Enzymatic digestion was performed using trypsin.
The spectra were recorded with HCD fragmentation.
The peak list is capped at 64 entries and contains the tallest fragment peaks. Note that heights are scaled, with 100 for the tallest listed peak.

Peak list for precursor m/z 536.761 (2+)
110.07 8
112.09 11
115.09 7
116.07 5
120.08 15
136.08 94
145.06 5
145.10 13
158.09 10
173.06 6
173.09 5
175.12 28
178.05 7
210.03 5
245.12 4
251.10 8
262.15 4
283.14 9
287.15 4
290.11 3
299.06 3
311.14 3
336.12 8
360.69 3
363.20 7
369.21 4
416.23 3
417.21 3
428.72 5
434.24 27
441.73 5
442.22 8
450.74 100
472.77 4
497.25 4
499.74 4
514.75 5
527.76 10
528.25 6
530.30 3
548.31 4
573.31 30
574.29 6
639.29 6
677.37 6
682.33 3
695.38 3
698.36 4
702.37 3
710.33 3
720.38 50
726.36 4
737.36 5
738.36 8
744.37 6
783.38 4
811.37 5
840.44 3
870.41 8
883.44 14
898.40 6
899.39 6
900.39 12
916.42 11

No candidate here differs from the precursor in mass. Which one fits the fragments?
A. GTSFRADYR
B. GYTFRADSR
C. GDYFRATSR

C fits best. Matches among the b and y ions: 2 for A, 4 for B and 12 for C.

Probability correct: 0.99
Annotated peaks:
112.09: Imm-R-NH3
120.08: Imm-F
136.08: Imm-Y
145.06: a2
145.10: internal-AT-CO
158.09: y1-NH3
173.06: b2
173.09: internal-AT
175.12: y1
245.12: y2-NH3
262.15: y2
311.14: b5-H2O++
336.12: b3
360.69: y6-NH3++
363.20: y3
369.21: y6++
416.23: y4-H2O
417.21: y4-NH3
434.24: y4
441.73: y7-H2O++
442.22: y7-NH3++
450.74: y7++
499.74: y8-NH3++
527.76: prec-H2O++
528.25: prec-NH3++
573.31: y5-NH3
639.29: b5
682.33: a6
710.33: b6
720.38: y6-NH3
783.38: a7
811.37: b7
870.41: a8
883.44: y7-NH3
898.40: b8